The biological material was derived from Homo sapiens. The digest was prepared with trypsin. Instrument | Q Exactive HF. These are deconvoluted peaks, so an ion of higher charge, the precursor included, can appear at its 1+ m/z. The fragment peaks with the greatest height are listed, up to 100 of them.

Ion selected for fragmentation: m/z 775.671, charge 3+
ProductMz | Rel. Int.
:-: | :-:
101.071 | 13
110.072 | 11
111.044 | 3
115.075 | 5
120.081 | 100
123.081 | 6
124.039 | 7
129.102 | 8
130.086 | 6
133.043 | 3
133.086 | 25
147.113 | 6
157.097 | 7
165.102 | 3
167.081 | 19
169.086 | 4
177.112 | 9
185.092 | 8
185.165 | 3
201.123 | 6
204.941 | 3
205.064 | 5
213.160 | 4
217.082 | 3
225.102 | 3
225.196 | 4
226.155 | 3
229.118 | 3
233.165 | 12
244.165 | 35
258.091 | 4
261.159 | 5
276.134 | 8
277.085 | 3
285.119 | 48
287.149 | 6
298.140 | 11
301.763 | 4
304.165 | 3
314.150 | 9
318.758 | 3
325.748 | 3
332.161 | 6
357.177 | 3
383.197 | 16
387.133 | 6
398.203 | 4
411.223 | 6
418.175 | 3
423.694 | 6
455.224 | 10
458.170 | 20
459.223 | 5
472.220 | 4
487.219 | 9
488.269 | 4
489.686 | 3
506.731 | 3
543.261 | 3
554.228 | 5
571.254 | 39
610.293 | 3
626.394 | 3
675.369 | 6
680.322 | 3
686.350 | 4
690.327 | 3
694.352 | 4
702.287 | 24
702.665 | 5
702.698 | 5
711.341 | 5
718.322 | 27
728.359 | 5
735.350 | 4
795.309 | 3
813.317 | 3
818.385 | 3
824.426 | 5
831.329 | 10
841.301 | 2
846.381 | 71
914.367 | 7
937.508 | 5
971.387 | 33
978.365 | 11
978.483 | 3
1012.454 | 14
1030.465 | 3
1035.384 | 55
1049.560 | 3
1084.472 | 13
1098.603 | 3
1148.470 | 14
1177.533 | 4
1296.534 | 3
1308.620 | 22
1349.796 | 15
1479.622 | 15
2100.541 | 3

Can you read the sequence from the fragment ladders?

The precursor has m/z 775.671 and charge 3+, which gives a neutral mass of 2323.991 Da.

Reading the y ions from the C-terminus, with water plus a proton (19.018) as the start:
y2 285.119: +266.101 = maybe E + H; order not shown
y3 398.203: +113.084 = L/I
y4 455.224: +57.021 = G
y6 702.287: +247.063 = maybe C(+57.02) + S; order not shown
y7 831.329: +129.042 = E
y8 978.365: +147.036 = M(+15.99)
y9 1035.384: +57.019 = G
y10 1148.470: +113.086 = L/I
y? 1479.622: +331.152 = an unresolved gap
Step from the final y ion to the whole peptide (MH+): 845.38 = an unresolved gap

b series | from N-terminus | start H+ (1.007):
b2 258.091: +257.084 = maybe C(+57.02) + P, or E + Q; order not shown
b3 387.133: +129.042 = E
b4 458.170: +71.037 = A
b5 571.254: +113.084 = L/I
b6 718.322: +147.068 = F
b7 846.381: +128.059 = Q
b9 1030.465: +184.084 = maybe P + S; order not shown
b10 1177.533: +147.068 = F

Partial sequence: (257.084 Da)EALFQ(184.084 Da)FLGM[+15.9949]E(247.063 Da)GL(266.101 Da). Mass does not tell L from I, so L stands for either.

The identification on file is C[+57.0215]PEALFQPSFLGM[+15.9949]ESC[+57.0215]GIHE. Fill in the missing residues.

The gap of 257.084 is C[+57.0215]P, calculated 257.083.
The gap of 184.084 is PS, calculated 184.085.
The gap of 247.063 is SC[+57.0215], calculated 247.063.
The gap of 266.101 is HE, calculated 266.102.
The whole peptide comes to 2323.991 Da, against 2323.991 measured.

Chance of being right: 0.99
Peak identities:
285.119 → y2
398.203 → y3
455.224 → y4
702.287 → y6
831.329 → y7
978.365 → y8
489.686 → y8^2
1035.384 → y9
1148.470 → y10
1479.622 → y13
258.091 → b2
387.133 → b3
458.170 → b4
571.254 → b5
718.322 → b6
846.381 → b7
1030.465 → b9
1177.533 → b10
813.317 → y7-H2O
914.367 → y8-CH4SO
971.387 → y9-CH4SO
1084.472 → y10-CH4SO
1012.454 → b9-H2O
133.043 → a1
543.261 → a5
690.327 → a6
818.385 → a7
157.097 → int. PS-CO
167.081 → int. PS-H2O
185.092 → int. PS
205.064 → int. GM[+15.9949]
217.082 → int. ES
233.165 → int. LF-CO
261.159 → int. LF
276.134 → int. FQ
277.085 → int. M[+15.9949]E
298.140 → int. PEA
314.150 → int. PSF-H2O
332.161 → int. PSF
411.223 → int. PEAL
418.175 → int. SC[+57.0215]GI
686.350 → int. PEALFQ
101.071 → immonium Q
110.072 → immonium H
120.081 → immonium F